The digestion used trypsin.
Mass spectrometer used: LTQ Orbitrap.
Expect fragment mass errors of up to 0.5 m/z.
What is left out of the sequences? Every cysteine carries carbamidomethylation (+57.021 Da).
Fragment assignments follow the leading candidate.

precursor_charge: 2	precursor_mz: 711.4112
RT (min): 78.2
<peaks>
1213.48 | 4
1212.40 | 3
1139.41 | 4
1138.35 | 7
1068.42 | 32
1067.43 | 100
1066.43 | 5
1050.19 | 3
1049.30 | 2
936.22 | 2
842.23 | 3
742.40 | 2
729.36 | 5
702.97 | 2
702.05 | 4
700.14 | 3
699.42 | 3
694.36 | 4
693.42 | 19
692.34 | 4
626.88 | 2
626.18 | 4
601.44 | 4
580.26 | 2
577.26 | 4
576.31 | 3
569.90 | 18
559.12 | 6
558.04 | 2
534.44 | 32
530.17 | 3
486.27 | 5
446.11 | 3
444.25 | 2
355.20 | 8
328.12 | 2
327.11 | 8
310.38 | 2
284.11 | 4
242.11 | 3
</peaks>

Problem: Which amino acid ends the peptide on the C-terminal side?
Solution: Lysine (K).

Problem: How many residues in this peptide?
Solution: Residues: 13.

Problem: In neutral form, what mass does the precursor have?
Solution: 1420.808 Da, i.e. (m/z − 1.00728) × 2.

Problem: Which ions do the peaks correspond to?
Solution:
y_4: 486.27
y_5 +D: 601.44
y_6 +Q: 729.36
y_9 +PQI: 1067.43
y_9++: 534.44
y_10++ +A: 569.90
b_3 +LGL: 284.11
b_6 +APQ: 580.26
b_7 +I: 693.42
a_4: 327.11
b_7 iso1: 694.36
y_9 iso1: 1068.42

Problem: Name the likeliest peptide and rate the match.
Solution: LGLAPQIQDLYGK[Label:13C(6)], probability 0.99

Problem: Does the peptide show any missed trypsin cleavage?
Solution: None.